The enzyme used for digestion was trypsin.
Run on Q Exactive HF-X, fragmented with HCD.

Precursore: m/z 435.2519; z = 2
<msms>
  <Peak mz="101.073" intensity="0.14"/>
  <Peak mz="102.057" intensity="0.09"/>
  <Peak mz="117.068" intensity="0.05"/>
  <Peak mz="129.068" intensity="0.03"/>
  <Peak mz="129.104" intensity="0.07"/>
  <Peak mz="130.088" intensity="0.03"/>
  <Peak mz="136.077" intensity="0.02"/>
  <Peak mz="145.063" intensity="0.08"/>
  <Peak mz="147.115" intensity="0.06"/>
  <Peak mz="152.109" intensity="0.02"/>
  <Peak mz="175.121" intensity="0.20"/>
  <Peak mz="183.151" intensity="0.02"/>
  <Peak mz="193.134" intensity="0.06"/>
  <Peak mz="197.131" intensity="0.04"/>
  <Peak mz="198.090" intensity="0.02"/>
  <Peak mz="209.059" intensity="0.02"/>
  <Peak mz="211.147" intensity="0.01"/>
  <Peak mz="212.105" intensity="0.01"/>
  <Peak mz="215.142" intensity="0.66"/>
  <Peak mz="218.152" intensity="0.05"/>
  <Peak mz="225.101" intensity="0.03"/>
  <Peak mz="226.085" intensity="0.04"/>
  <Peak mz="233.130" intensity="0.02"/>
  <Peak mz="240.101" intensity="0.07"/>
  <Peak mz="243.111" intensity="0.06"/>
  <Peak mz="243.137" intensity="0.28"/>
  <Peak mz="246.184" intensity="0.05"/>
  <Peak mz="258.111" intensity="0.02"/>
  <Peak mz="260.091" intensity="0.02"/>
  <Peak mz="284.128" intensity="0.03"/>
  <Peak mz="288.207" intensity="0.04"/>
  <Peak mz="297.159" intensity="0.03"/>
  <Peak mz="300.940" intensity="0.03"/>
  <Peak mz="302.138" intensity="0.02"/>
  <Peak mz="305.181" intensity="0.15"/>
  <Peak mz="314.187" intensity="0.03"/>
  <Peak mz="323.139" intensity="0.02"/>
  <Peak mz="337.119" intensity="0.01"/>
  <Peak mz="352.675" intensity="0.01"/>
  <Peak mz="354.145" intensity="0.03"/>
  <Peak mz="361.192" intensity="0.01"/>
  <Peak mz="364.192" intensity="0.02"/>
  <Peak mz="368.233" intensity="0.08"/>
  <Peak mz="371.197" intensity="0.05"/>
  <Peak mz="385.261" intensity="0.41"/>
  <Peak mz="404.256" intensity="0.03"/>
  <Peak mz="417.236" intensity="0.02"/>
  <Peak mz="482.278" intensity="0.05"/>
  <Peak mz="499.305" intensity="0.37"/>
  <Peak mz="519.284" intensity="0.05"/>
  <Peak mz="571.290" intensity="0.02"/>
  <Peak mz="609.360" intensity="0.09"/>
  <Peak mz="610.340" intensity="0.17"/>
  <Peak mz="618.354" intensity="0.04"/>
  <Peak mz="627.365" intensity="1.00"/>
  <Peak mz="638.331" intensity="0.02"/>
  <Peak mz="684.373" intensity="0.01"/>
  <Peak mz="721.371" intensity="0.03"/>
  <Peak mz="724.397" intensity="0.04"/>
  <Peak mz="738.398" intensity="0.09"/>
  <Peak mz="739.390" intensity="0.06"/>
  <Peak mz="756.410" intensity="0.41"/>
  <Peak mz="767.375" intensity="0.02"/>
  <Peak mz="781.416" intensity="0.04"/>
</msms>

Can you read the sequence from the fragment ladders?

Precursor at m/z 435.2519 and 2+, hence neutral mass 868.489 Da.

From the C-terminus, the y series, with water plus one proton (19.018) as its origin:
y1 175.121: +156.103 = R
y2 288.207: +113.086 = L/I
y3 385.261: +97.054 = P
y4 499.305: +114.044 = N
y5 627.365: +128.060 = Q
y6 756.410: +129.045 = E
From: last y ion; to: whole peptide (MH+); difference: 113.09 = L/I

b ladder (N-terminus first), start = proton (1.007):
b2 243.137: +242.130 = a gap that may be E + L/I, or K + N (this step gives no order)
b3 371.197: +128.060 = Q

LEQNPLR, calculated mass 868.477 Da, is the peptide that was matched. These steps cannot tell L from I.

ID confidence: 0.99
Peaks accounted for:
175.12,y1
288.21,y2
385.26,y3
499.31,y4
627.37,y5
314.19,y5++
756.41,y6
243.14,b2
371.20,b3
368.23,y3-NH3
482.28,y4-NH3
610.34,y5-NH3
738.40,y6-H2O
739.39,y6-NH3
215.14,a2
183.15,internal-PL-CO
211.15,internal-PL
212.11,internal-NP
240.10,internal-EQ-H2O
243.11,internal-QN
258.11,internal-EQ
101.07,imm Q
102.06,imm E
Probably mixed in: ANKQELVDSVAK/3 at m/z 434.58, with y1 147.12, y2 218.15, y4 404.26, y5 519.28, b5 571.29, y6 618.35, b6 684.37